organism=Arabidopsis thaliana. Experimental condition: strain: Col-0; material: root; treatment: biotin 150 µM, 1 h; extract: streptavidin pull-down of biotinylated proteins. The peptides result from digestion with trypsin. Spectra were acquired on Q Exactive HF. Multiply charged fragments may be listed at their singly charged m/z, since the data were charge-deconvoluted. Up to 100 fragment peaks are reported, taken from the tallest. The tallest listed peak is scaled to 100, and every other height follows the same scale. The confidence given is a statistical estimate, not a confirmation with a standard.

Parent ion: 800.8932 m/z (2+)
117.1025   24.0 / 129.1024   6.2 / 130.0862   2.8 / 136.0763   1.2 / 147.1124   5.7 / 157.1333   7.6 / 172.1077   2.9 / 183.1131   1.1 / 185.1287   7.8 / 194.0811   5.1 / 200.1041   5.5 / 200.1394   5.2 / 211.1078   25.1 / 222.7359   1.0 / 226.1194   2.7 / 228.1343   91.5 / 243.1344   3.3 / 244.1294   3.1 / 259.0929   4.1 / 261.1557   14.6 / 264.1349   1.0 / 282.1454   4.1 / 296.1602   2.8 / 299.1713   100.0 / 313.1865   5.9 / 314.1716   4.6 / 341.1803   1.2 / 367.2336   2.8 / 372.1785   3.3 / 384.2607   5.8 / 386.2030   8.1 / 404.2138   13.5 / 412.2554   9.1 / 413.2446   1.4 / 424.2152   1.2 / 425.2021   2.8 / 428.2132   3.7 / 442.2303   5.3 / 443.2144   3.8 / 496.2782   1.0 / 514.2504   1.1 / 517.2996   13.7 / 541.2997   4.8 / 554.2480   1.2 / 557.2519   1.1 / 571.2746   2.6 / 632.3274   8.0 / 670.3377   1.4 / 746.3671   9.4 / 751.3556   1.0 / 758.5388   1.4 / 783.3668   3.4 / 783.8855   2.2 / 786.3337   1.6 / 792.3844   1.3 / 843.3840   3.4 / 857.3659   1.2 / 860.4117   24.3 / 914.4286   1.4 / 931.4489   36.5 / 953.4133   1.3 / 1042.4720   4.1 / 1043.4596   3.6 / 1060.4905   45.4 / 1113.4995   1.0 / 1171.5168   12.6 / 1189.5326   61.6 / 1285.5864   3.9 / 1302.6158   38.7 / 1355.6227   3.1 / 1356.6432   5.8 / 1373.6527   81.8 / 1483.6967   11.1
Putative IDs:
1. VQALEEANNDLE(me)NK (highly likely, 90%)
Formula: C66H109N19O27
Calculated monoisotopic mass: 1599.7740 Da
Error: -1.4 ppm
Matched intensity: 90%
Cleavages seen: 13 of 13
Protein match: Keratin, type I cytoskeletal 9 (KRT9, P35527)
Position in protein: 171-184
Precursor neutral mass: 1599.772 Da
Order not shown by the fragments: none
Interpreted peaks: y(1)-H2O = 129.10, y(1)-NH3 = 130.09, y(1) = 147.11, int. AL-CO = 157.13, int. QA-CO = 172.11, int. AL = 185.13, int. QA = 200.10, a(2) = 200.14, b(2)-NH3 = 211.11, b(2) = 228.13, int. LE = 243.13, y(2)-NH3 = 244.13, int. EE = 259.09, y(2) = 261.16, b(3)-NH3 = 282.15, int. ALE-H2O = 296.16, b(3) = 299.17, int. QAL = 313.19, int. ALE = 314.17, int. LEE = 372.18, a(4) = 384.26, y(3)-H2O = 386.20, y(3) = 404.21, b(4) = 412.26, int. QALE = 442.23, int. ALEE = 443.21, y(4) = 517.30, b(5) = 541.30, y(5) = 632.33, b(6) = 670.34, y(6) = 746.37, y(13)^2+ = 751.36, prec-NH3^2+ = 792.38, y(7)-NH3 = 843.38, y(7) = 860.41, y(8)-NH3 = 914.43, y(8) = 931.45, y(9)-H2O = 1042.47, y(9)-NH3 = 1043.46, y(9) = 1060.49, y(10)-H2O = 1171.52, y(10) = 1189.53, y(11)-NH3 = 1285.59, y(11) = 1302.62, y(12) = 1373.65, y(13)-H2O = 1483.70